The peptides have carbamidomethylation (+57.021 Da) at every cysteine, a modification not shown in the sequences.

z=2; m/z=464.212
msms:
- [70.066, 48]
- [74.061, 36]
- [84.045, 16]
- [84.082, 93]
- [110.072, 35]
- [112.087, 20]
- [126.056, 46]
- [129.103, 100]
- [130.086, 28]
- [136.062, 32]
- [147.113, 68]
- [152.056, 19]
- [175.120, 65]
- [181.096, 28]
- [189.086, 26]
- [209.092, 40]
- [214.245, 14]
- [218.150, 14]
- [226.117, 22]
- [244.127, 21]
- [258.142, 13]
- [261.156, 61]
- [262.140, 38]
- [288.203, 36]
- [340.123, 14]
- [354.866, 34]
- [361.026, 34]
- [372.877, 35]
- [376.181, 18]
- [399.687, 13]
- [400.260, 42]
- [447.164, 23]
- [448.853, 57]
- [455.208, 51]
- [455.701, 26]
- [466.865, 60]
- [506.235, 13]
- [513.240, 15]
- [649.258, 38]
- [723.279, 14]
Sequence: EPTSHDNK
Posterior probability: 0.99
Alternative assignments: -
Elemental formula: C37H58N12O16; Calculated monoisotopic mass: 926.4094 Da; Explained intensity: 51%; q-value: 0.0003; Protein: E3 SUMO-protein ligase RanBP2 (RANBP2, P49792); Protein positions: 1325-1332; Organism: Homo sapiens; Precursor neutral mass: 926.409 Da; Stretches of unproven order: P2-S4
Assignments: 129.103 y1-H2O+ | 84.082 imm K-NH3 | 147.113 y1+ | 261.156 y2+ | 455.208 parent-H2O++ | 70.066 imm P | 209.092 b2-H2O+ | 649.258 b6-H2O+ | 74.061 imm T | 110.072 imm H | 130.086 y1-NH3+ | 455.701 parent-NH3++ | 244.127 y2-NH3+ | 376.181 y3+ | 84.045 imm E-H2O | 513.240 y4+ | 340.123 int(SHD) | 399.687 y7++

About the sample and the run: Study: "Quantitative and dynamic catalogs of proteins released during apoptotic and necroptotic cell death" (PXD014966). The sample analysed here came from Homo sapiens. Enzyme used for proteolysis: trypsin. The spectra were recorded with HCD fragmentation.